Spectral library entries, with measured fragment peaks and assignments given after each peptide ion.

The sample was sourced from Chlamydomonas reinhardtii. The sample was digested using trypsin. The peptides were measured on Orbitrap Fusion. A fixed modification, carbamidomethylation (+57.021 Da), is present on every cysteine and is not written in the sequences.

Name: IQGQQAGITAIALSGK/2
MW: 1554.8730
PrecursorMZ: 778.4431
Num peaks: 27
118.881 9
129.066 8 int AG
129.102 11 y1-H2O
131.118 43
186.087 12 int QG
204.135 12 y2
225.123 16 b2-NH3
242.149 86 b2
291.166 44 y3
299.172 15 b3
314.144 30 int QGQ
316.195 13
404.247 18 y4
414.235 10
475.287 61 y5
496.217 15
498.265 11
527.315 13
588.370 17 y6
659.409 13 y7
680.871 10
760.455 44 y8
930.557 100 y10
1001.595 87 y11
1112.626 33 y12-NH3
1129.660 15 y12
1314.737 78 y14
Est. probability: 99%

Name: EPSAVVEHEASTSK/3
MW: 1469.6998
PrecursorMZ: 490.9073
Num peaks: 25
102.056 21 a1
110.072 21 imm(H)
129.103 67 y1-H2O
131.082 54
136.076 22
147.113 19 y1
175.120 13
181.097 49
209.092 100 b2-H2O
229.119 13 int VE
258.143 17 int SAV
296.123 24 b3-H2O
339.166 14
349.152 15
367.158 13 b4-H2O
380.185 68 y7(2+)
435.701 16 y8-H2O(2+)
444.708 18 y8(2+)
493.268 16
494.242 53 y9(2+)
543.775 53 y10(2+)
622.305 22 y6
759.361 26 y7
888.405 52 y8
987.472 29 y9
Est. probability: 99%

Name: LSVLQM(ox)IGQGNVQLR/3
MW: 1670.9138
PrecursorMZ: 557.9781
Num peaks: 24
121.101 15
123.081 100
125.060 14
127.075 11
131.070 47
137.096 12
140.082 13
141.091 23
157.086 11
158.092 11 y1-NH3
165.091 21
169.086 46
173.128 16 a2
233.131 16
267.119 17
282.179 14 b3-H2O
416.260 21 y3
515.332 12 y4
541.327 13 b5
629.368 20 y5
686.400 83 y6
814.452 15 y7
854.435 21 y8-NH3
871.473 76 y8
Est. probability: 99%

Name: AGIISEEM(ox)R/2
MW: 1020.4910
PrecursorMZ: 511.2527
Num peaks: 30
72.081 3
84.044 2 imm(E-H2O)
84.081 3
86.097 100 imm(L/I)
102.055 3 imm(E)
110.072 2
129.054 2
129.103 6
136.076 6
143.118 2
147.113 2
173.128 2
175.119 6 y1
197.128 2
199.179 6
217.081 5 int SE
242.149 22 b3
258.154 2 y2-CH4SO
288.119 2
295.114 3
322.155 3 y2
380.668 2
490.259 2
508.275 7
580.242 5 y4
603.272 34 y5-CH4SO
664.365 2
667.269 29 y5
716.357 17 y6-CH4SO
780.357 16 y6
Est. probability: 99%